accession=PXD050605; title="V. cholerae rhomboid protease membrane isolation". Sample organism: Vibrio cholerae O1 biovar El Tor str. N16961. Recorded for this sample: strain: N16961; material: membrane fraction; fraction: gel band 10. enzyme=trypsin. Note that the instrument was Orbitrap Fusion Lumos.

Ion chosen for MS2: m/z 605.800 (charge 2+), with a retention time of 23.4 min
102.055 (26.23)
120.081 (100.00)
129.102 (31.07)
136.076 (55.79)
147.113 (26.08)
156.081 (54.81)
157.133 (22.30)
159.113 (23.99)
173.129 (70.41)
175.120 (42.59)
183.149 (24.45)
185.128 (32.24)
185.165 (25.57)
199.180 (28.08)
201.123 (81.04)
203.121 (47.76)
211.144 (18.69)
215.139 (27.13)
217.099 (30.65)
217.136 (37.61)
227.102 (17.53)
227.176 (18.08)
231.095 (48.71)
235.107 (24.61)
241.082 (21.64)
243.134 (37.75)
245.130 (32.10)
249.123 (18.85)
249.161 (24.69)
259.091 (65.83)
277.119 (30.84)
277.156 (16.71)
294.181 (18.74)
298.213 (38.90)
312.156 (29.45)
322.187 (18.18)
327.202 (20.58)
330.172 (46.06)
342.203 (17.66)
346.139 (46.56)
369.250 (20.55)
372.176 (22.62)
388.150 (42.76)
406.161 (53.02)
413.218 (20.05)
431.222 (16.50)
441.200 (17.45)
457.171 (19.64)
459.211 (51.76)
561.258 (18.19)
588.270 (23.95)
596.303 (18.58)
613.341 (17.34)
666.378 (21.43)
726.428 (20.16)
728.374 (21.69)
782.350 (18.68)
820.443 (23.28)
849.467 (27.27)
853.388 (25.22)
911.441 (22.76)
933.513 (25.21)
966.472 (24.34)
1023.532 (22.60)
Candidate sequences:
- MLLAMVDDFR [high, 90%]
Modifications: none; Monoisotopic mass: 1209.5886 Da; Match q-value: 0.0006; Observed mass: 1209.585 Da; Order not fixed by the main ion series: M1-L2, M5-D8
Labelled peaks: 120.081 [imm F] | 175.120 [y1] | 217.136 [a2] | 245.130 [b2] | 322.187 [y2] | 782.350 [y6] | 853.388 [y7] | 966.472 [y8]